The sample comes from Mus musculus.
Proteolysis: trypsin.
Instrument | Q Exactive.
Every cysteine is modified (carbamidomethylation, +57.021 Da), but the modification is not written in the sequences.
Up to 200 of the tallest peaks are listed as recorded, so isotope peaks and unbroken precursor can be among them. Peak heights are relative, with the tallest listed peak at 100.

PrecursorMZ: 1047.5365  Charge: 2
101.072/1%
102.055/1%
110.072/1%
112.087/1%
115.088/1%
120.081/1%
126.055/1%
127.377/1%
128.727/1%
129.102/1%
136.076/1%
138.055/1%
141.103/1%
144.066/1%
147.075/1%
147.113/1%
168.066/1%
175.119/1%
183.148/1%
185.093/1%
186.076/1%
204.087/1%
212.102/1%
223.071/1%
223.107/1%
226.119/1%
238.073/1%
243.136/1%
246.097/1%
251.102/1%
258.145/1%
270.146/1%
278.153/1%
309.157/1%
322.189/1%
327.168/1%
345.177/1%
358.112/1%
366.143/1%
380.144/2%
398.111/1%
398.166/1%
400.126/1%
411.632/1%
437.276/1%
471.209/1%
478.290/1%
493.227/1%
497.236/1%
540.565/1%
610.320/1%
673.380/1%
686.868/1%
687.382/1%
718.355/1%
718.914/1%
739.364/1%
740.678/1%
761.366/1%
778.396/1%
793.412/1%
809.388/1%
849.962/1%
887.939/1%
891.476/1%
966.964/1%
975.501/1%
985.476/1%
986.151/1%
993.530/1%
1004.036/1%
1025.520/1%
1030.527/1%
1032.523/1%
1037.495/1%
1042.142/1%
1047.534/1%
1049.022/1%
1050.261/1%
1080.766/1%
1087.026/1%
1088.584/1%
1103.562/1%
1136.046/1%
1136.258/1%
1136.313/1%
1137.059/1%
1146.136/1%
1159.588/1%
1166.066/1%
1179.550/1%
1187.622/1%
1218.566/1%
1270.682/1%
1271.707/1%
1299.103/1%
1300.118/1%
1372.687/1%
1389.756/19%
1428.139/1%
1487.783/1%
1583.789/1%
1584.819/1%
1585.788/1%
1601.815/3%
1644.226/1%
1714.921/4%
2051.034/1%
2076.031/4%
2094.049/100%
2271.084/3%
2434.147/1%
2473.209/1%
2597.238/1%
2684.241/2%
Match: SYELPDGQVITIGNERFR [60%] / anything else [40%]
Observed mass: 2093.058 Da
Matched peaks: {"101.072": "imm. Q", "102.055": "imm. E", "112.087": "imm. R-NH3", "120.081": "imm. F", "136.076": "imm. Y", "175.119": "y1", "223.107": "a2", "251.102": "b2", "322.189": "y2", "380.144": "b3", "398.166": "internal PDGQ", "478.290": "y3", "493.227": "b4", "497.236": "internal PDGQV", "610.320": "internal PDGQVI", "686.868": "y12-NH3^2", "761.366": "y6-NH3", "778.396": "y6", "891.476": "y7", "975.501": "y8-NH3", "1047.534": "prec^2", "1088.584": "y9-NH3", "1389.756": "y12", "1584.819": "y14-NH3", "1714.921": "y15", "2094.049": "prec"}